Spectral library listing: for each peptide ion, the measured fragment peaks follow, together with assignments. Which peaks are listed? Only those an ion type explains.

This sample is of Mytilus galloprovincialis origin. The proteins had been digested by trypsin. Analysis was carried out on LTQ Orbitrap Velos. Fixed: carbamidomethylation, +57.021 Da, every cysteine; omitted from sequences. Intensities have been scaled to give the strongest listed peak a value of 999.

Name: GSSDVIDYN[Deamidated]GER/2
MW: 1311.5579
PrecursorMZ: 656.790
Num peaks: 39
136.076 125 imm. Y
145.061 183 b2
157.061 120 SS-H2O internal
158.093 122 y1-NH3
159.077 63 GE-CO internal
175.071 54 SS internal
175.120 423 y1
185.056 42 SD-H2O internal
187.073 82 GE internal
187.109 126 DV-CO internal
201.123 36 ID-CO internal
203.067 183 SD internal
214.083 200 b3-H2O
215.102 66 DV internal
229.119 61 ID internal
251.103 183 DY-CO internal
272.088 97 SSD-H2O internal
279.098 89 DY internal
284.124 62 SDV-H2O internal
290.099 102 SSD internal
302.098 39 N[Deamidated]GE internal
302.135 113 SDV internal
329.110 254 b4-H2O
344.158 77 y3-NH3
347.121 240 b4
361.184 966 y3
418.194 113 a5
428.179 98 b5-H2O
446.188 122 b5
459.186 71 y4-NH3
476.212 121 y4
622.251 48 y5-NH3
639.275 708 y5
737.280 67 y6-NH3
754.302 835 y6
867.384 999 y7
966.453 241 y8
1081.481 121 y9
1168.516 50 y10
Reliability: 99%